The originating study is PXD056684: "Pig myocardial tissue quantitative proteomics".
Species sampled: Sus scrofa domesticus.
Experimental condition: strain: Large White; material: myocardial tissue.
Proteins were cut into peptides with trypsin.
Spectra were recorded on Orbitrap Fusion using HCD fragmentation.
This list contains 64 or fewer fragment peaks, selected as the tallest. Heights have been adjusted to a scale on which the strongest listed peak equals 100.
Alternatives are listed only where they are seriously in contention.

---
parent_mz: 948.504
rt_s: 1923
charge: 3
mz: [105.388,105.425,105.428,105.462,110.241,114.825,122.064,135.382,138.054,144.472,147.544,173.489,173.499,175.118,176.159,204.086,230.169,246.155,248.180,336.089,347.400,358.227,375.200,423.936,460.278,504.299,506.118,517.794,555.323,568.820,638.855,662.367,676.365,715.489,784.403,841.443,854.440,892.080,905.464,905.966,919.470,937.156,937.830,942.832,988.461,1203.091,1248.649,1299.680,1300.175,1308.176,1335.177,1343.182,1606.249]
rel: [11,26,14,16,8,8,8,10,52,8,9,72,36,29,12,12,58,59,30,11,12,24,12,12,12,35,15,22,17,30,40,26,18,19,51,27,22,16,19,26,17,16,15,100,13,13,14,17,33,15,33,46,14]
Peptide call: [+229.1629]-QK[+229.1629]YEESQSELESSQK[+229.1629]EAR
ID confidence: 99%
Mods: a TMT 6/10/11-plex tag on the N-terminus, a TMT 6/10/11-plex tag on K2 and a TMT 6/10/11-plex tag on K15
Calculated monoisotopic mass: 2842.4917 Da
Bond coverage: 10 of 17
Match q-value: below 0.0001
Order not shown by the fragments: Y3-E4, S6-Q7, S8-E9, L10-E11, S12-K15
Labelled peaks:
y_1	175.12
y_2	246.16
y_3	375.20
y_7^2	517.79
y_9^2	638.86
y_13^2	854.44
b_1	358.23
b_2	715.49
b_4^2	504.30
b_5^2	568.82
b_7^2	676.37
b_9^2	784.40
b_11^2	905.46
b_16^2	1299.68
precursor-17^3	942.83
whole tag	230.17
b_11^2 M+1	905.97
b_16^2 M+1	1300.18